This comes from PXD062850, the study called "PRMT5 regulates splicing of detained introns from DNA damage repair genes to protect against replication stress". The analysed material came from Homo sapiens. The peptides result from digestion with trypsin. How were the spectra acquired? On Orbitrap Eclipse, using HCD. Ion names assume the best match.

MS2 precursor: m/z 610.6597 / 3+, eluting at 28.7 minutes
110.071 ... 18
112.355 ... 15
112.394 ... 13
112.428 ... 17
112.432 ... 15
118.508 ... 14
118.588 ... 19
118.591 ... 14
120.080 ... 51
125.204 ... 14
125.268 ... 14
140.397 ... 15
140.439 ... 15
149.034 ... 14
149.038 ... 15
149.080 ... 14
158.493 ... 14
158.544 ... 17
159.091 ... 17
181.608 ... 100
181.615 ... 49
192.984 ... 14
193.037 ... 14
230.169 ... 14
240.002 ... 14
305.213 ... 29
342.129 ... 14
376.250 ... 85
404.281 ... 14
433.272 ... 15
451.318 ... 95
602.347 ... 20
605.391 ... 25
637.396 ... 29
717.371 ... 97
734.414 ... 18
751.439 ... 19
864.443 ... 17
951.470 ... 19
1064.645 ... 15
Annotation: [(451.318, "y1"), (637.396, "y2"), (751.439, "y3"), (376.250, "b1"), (602.347, "b3"), (717.371, "b4"), (864.443, "b5"), (951.470, "b6"), (734.414, "y3-NH3"), (342.129, "int(PED)"), (120.080, "immonium F"), (159.091, "immonium W"), (305.213, "cleaved tag")]
Leading candidate: [TMTpro]-APEDFSQNWK[TMTpro]
Conf.: 99%
Other possibilities: none found
Mods: a TMTpro tag on the N-terminus and a TMTpro tag on K10
Chemical formula: C71[13C]14H126N16[15N]4O24
Mass error: -1.8 ppm
Source protein: RNA exonuclease 4 (REXO4, Q9GZR2)
Residues the ladder does not order: P2-E3